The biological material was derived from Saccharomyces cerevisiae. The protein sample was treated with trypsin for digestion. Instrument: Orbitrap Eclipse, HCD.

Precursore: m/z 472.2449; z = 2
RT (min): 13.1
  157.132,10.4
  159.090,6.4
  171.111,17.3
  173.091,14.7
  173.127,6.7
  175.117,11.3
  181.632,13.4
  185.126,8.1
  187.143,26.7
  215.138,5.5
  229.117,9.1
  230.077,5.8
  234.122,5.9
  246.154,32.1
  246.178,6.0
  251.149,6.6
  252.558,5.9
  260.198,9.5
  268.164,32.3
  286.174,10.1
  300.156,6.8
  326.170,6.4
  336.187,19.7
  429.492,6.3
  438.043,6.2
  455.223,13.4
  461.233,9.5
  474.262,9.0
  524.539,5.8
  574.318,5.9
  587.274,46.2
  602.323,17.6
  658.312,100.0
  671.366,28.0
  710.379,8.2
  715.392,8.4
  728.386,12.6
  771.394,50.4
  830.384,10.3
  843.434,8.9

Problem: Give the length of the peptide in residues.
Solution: The peptide is 9 residues long.

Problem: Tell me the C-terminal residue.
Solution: That is arginine (R).

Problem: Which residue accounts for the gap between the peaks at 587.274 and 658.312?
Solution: Delta = 71.038; match: alanine (A) (residue mass 71.037).

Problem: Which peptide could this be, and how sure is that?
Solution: ATIADPEAR
Probability correct: 99%

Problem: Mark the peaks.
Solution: 175.117 = y1; 246.154 = y2; 587.274 = y5; 658.312 = y6; 771.394 = y7; 173.091 = b2; 286.174 = b3; 455.223 = y4-NH3; 268.164 = b3-H2O; 157.132 = internal IA-CO; 185.126 = internal IA; 187.143 = internal TI-CO; 215.138 = internal TI; 300.156 = internal IAD

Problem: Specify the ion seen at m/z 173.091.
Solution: Assignment for m/z 173.091: b2, i.e. the first 2 residues (AT), charge 1+.